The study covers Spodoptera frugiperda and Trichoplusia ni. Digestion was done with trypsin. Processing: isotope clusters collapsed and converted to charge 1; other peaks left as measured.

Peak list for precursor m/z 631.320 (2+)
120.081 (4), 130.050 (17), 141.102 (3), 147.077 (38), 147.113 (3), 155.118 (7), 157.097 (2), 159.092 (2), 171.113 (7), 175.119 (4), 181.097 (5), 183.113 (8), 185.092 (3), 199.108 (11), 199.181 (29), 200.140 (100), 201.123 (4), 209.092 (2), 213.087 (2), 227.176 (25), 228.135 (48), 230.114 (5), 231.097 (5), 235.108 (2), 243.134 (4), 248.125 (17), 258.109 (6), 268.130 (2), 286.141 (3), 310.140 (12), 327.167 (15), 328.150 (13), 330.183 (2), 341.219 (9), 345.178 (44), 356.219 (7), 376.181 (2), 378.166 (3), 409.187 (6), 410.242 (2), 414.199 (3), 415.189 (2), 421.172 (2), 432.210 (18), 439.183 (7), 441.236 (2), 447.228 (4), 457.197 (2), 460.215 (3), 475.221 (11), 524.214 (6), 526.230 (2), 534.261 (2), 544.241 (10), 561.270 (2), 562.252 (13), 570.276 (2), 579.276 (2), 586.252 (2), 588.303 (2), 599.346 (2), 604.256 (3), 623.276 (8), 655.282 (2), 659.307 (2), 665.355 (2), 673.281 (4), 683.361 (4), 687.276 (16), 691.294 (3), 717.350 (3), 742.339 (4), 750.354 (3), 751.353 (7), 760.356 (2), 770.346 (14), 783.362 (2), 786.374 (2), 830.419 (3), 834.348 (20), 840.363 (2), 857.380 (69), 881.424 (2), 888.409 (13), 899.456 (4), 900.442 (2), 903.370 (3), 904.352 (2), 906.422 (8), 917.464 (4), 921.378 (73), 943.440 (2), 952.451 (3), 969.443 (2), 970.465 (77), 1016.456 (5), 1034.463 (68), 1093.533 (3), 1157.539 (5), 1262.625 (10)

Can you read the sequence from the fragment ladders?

Charge 2+ and m/z 631.320 put the neutral mass of the precursor at 1260.625 Da.

y ladder, starting at 19.018 for water plus a proton, read from the C-terminus:
y1 147.077: +128.059 = Q
y2 248.125: +101.048 = T
y3 345.178: +97.053 = P
y4 432.210: +87.032 = S
y5 579.276: +147.066 = F
y(n) 906.422: +327.146 = an unassigned stretch
Subtract the last y ion from the whole peptide (MH+): 355.21 = an unassigned stretch

b series | from N-terminus | start H+ (1.007):
b2 227.176: +226.169 = a mass that would fit L/I + L/I
b3 356.219: +129.043 = E
b(n) 683.361: +327.142 = an unassigned stretch
b(n) 917.464: +234.103 = possibly A + Y, or F + S, or H + P (order not shown)
Whole peptide (MH+, less water) minus the last b ion: 326.16 = an unassigned stretch

From these steps alone: [gap 226.169]E[gap 327.142]FSPTQ.

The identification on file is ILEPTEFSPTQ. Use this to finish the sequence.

- IL: calculated 226.168, observed 226.169
- PTE: calculated 327.143, observed 327.142
The peptide's calculated mass is 1260.624 Da.

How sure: secure, 99%
Assignments:
- immonium F, 120.081
- y1-NH3+, 130.050
- y1+, 147.077
- a2+, 199.181
- b2+, 227.176
- y2-H2O+, 230.114
- y2-NH3+, 231.097
- y2+, 248.125
- SPT-H2O internal, 268.130
- SPT internal, 286.141
- y3-H2O+, 327.167
- y3-NH3+, 328.150
- y3+, 345.178
- b3+, 356.219
- TEF internal, 378.166
- y4-H2O+, 414.199
- y4+, 432.210
- LEPT internal, 441.236
- EPTE internal, 457.197
- PTEF internal, 475.221
- y5-H2O+, 561.270
- y5-NH3+, 562.252
- y5+, 579.276
- PTEFSP internal, 659.307
- b6-H2O+, 665.355
- b6+, 683.361
- y6-NH3+, 691.294
- y8-H2O+, 888.409
- b8-H2O+, 899.456
- y8+, 906.422
- b8+, 917.464